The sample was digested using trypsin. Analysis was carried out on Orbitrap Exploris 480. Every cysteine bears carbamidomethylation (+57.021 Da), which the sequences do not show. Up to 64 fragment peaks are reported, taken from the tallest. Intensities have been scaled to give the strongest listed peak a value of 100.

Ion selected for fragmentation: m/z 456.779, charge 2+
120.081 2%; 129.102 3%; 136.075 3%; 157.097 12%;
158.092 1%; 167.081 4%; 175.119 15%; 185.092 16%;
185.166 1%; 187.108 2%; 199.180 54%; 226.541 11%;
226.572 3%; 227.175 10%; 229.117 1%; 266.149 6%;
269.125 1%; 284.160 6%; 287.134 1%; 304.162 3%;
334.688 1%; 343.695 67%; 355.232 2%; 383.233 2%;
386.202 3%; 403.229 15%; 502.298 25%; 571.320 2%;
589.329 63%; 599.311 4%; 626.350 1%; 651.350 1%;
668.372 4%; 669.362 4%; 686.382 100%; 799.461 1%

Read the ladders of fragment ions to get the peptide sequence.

Since the precursor at m/z 456.779 has charge 2+, its neutral mass is 911.543 Da.

y ions, from the C-terminus, starting at water plus a proton (19.018):
y1 175.119: +156.101 = R
y2 304.162: +129.043 = E
y3 403.229: +99.067 = V
y4 502.298: +99.069 = V
y5 589.329: +87.031 = S
y6 686.382: +97.053 = P
y7 799.461: +113.079 = L/I
End of the y ladder to MH+: 113.09 = L/I

For the matched peptide, LLPSVVER, the calculated mass is 911.544 Da. The masses do not tell L from I, so that choice is not read from the ladders.

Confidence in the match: secure, 99%
What each peak is:
y1+: 175.119
y2+: 304.162
y3+: 403.229
y4+: 502.298
y5+: 589.329
y6+: 686.382
y6++: 343.695
y7+: 799.461
b2+: 227.175
y1-NH3+: 158.092
y2-NH3+: 287.134
y3-NH3+: 386.202
y5-H2O+: 571.320
y6-H2O+: 668.372
y6-NH3+: 669.362
y6-H2O++: 334.688
a2+: 199.180
int. PS-CO: 157.097
int. PS-H2O: 167.081
int. PS: 185.092
int. SV: 187.108
int. VE: 229.117
int. PSV-H2O: 266.149
int. PSV: 284.160